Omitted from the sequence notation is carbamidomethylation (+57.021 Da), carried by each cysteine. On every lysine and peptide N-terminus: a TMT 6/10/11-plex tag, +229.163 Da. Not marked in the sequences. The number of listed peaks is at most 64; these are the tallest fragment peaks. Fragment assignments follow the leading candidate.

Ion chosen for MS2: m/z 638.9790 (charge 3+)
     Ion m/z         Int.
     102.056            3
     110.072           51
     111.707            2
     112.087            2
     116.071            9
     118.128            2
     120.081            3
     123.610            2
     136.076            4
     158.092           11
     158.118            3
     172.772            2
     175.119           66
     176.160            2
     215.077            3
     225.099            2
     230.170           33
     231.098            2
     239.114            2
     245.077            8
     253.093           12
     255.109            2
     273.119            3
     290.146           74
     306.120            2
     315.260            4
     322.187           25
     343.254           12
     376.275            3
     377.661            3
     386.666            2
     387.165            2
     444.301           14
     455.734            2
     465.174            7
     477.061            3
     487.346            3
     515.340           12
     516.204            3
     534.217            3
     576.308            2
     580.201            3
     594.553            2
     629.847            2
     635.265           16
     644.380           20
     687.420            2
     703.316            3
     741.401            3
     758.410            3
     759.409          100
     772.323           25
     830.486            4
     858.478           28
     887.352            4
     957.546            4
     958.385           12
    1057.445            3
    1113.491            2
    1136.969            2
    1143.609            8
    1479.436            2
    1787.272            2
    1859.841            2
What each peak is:
175.119: y1 +R
290.146: y2 +D
534.217: y4 +ED
635.265: y5 +T
772.323: y6 +H
386.666: y6^2
887.352: y7 +D
958.385: y8 +A
343.254: b1 +L
444.301: b2 +T
515.340: b3 +A
644.380: b4 +E
759.409: b5 +D
858.478: b6 +V
957.546: b7 +V
1143.609: b9 +AD
158.092: y1-17
273.119: y2-17
387.165: y3-18
516.204: y4-18
377.661: y6-18^2
741.401: b5-18
315.260: a1
487.346: a3
830.486: a6
225.099: internal-DH-28
231.098: internal-TE
239.114: internal-HT
245.077: internal-ED
253.093: internal-DH
102.056: immonium E
110.072: immonium H
112.087: immonium R-17
230.170: whole tag
Possible peptides:
1. LTAEDVVADHTEDDR [very high, 99%]
Molecular formula: C76[13C]4H128N21[15N]O32 | Calculated mass: 1913.9170 Da | Error: -0.9 ppm | Bond coverage: 13 of 14 | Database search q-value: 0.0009 | From protein: Testis development-related protein (Tdrp, Q8C5P7) | Protein's organism: Mus musculus | Measured neutral mass: 1913.915 Da | Order not shown by the fragments: E12-D13

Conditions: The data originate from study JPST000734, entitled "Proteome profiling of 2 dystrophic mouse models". organism=Mus musculus. Recorded for this sample: strain: C57BL/6 background; material: tibialis anterior muscle; health: mixed: healthy and Duchenne muscular dystrophy models; multiplexed genotypes: wild type, mdx, mdx52 (3 mice each); fraction: IEF fraction 08. Cleavage enzyme: trypsin. Mass spectrometer Q Exactive, fragmentation HCD.